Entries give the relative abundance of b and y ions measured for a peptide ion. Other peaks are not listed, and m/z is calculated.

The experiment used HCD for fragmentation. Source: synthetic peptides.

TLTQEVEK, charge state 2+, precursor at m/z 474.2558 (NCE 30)
733.373=100 <y(6)>
215.139=24 <b(2)>
147.113=11 <y(1)>
504.266=11 <y(4)>
632.325=11 <y(5)>
375.224=7 <y(3)>
276.155=6 <y(2)>
846.457=5 <y(7)>
367.190=3 <y(6)^2+>
423.732=2 <y(7)^2+>
316.187=1 <b(3)>

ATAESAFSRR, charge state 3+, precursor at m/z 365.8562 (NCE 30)
462.238=100 <y(8)^2+>
362.198=41 <y(6)^2+>
426.720=40 <y(7)^2+>
512.762=36 <y(9)^2+>
173.092=31 <b(2)>
175.119=17 <y(1)>
318.682=6 <y(5)^2+>
723.390=6 <y(6)>
565.320=3 <y(4)>
283.164=2 <y(4)^2+>
636.358=2 <y(5)>
678.309=2 <b(7)>

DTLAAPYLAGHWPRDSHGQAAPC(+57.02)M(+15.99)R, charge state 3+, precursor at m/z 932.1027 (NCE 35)
330.166=100 <b(3)>
401.203=98 <b(4)>
217.082=64 <b(2)>
1162.034=52 <y(20)^2+>
175.119=36 <y(1)>
749.836=20 <y(13)^2+>
472.240=18 <b(5)>
975.434=18 <y(17)^2+>
939.915=16 <y(16)^2+>
842.875=14 <y(14)^2+>
911.405=14 <y(15)^2+>
1197.553=14 <y(21)^2+>
1113.508=9 <y(19)^2+>
1157.062=9 <b(22)^2+>
579.238=7 <y(4)>
906.392=7 <y(8)>
1031.976=7 <y(18)^2+>
650.275=5 <y(5)>
849.371=5 <y(7)>
1233.071=5 <y(22)^2+>

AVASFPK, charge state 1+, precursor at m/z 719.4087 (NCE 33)
244.166=100 <y(2)>
391.234=19 <y(3)>
171.113=18 <b(2)>
329.182=18 <b(4)>
242.150=12 <b(3)>
478.266=10 <y(4)>
549.303=10 <y(5)>
147.113=9 <y(1)>
476.250=3 <b(5)>
648.372=1 <y(6)>

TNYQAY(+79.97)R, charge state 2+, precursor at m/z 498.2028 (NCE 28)
780.308=100 <y(5)>
489.186=84 <y(3)>
216.098=57 <b(2)>
617.244=23 <y(4)>
418.149=17 <y(2)>
379.161=16 <b(3)>
390.657=11 <y(5)^2+>
175.119=6 <y(1)>
894.351=6 <y(6)>

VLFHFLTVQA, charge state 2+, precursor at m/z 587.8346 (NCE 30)
858.487=100 <b(7)>
218.114=72 <y(2)>
757.440=59 <b(6)>
644.355=48 <b(5)>
957.556=32 <b(8)>
497.287=24 <b(4)>
678.382=21 <y(6)>
213.160=14 <b(2)>
429.747=13 <b(7)^2+>
479.281=8 <b(8)^2+>
317.182=7 <y(3)>
379.223=4 <b(6)^2+>
962.509=3 <y(8)>

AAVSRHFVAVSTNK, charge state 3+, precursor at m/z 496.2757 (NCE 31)
619.341=100 <y(6)>
672.873=95 <y(12)^2+>
623.339=81 <y(11)^2+>
385.209=79 <b(7)^2+>
470.262=75 <b(9)^2+>
622.342=71 <b(6)>
434.743=62 <b(8)^2+>
449.235=48 <y(4)>
548.304=32 <y(5)>
708.391=32 <y(13)^2+>
718.409=30 <y(7)>
311.675=28 <b(6)^2+>
143.081=24 <b(2)>
261.156=21 <y(2)>
519.796=20 <b(10)^2+>
769.410=18 <b(7)>
147.113=15 <y(1)>
485.283=15 <b(5)>
362.203=13 <y(3)>
563.312=8 <b(11)^2+>
868.479=8 <b(8)>
939.516=7 <b(9)>
242.150=5 <b(3)>
579.823=5 <y(10)^2+>
865.478=5 <y(8)>
243.145=4 <b(5)^2+>
670.857=3 <b(13)^2+>
274.656=2 <y(5)^2+>
501.772=2 <y(9)^2+>
613.836=2 <b(12)^2+>
1002.537=2 <y(9)>
1038.584=2 <b(10)>

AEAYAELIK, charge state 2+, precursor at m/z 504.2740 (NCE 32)
807.461=100 <y(7)>
201.087=93 <b(2)>
573.361=45 <y(5)>
736.424=40 <y(6)>
435.187=20 <b(4)>
272.124=16 <b(3)>
373.281=16 <y(3)>
260.197=13 <y(2)>
502.324=13 <y(4)>
147.113=12 <y(1)>
936.504=8 <y(8)>
368.716=3 <y(6)^2+>

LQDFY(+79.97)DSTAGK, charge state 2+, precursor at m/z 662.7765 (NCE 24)
1083.403=100 <y(9)>
242.150=46 <b(2)>
606.234=19 <y(10)^2+>
968.376=17 <y(8)>
357.177=13 <b(3)>
821.308=12 <y(7)>
147.113=7 <y(1)>
578.278=5 <y(6)>
275.171=3 <y(3)>
463.251=3 <y(5)>
204.134=2 <y(2)>
542.205=2 <y(9)^2+>